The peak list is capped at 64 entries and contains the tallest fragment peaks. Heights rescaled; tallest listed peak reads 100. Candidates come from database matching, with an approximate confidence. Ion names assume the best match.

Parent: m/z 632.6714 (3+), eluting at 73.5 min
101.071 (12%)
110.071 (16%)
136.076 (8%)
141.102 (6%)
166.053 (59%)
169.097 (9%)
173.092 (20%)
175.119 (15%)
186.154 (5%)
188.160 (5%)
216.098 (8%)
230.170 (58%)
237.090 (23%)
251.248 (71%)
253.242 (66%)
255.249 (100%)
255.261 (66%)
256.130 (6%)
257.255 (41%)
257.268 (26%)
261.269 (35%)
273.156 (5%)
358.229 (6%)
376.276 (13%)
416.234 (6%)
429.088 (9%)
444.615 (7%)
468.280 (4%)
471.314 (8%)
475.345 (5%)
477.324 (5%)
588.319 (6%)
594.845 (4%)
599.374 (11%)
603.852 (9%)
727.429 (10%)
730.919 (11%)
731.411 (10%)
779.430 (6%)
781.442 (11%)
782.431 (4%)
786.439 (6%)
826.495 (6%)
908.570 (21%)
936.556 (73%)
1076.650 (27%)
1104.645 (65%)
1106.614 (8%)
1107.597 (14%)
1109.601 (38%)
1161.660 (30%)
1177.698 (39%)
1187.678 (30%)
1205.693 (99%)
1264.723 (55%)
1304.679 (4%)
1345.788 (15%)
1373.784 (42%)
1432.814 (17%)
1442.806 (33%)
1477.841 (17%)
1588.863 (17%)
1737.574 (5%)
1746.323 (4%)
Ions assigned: 166.053 -> y1, 237.090 -> y2, 416.234 -> b2, 936.556 -> b4, 1104.645 -> b6, 1205.693 -> b7, 1373.784 -> b9, 1588.863 -> b11, 173.092 -> y2-CH4SO, 1187.678 -> b7-H2O, 1442.806 -> b10-H2O, 1076.650 -> a6, 1177.698 -> a7, 1345.788 -> a9, 256.130 -> internal PAS, 101.071 -> immonium Q, 136.076 -> immonium Y, 230.170 -> intact tag
Proposed peptides:
1. [+229.1629]-GEYK[+229.1629]PATPASQAAM[+15.9949]	almost certain
Modifications: a TMT 6/10/11-plex tag on the N-terminus, a TMT 6/10/11-plex tag on K4 and oxidation on M14
Specificity: one end was not made by the enzyme
Stretches of unproven order: G1-E2, Y3-K4, P5-A6, P8-A9, S10-Q11

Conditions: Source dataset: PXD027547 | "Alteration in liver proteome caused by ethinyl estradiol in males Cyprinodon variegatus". Derived from Cyprinodon variegatus. The sample: run type: fraction series; material: liver; sex: male; TMT mix: 5 ethinyl estradiol 100 ng/L pools and 5 solvent control (DMSO) pools; time: 7 days exposure. The sample was digested using trypsin. Recorded on LTQ Orbitrap Elite.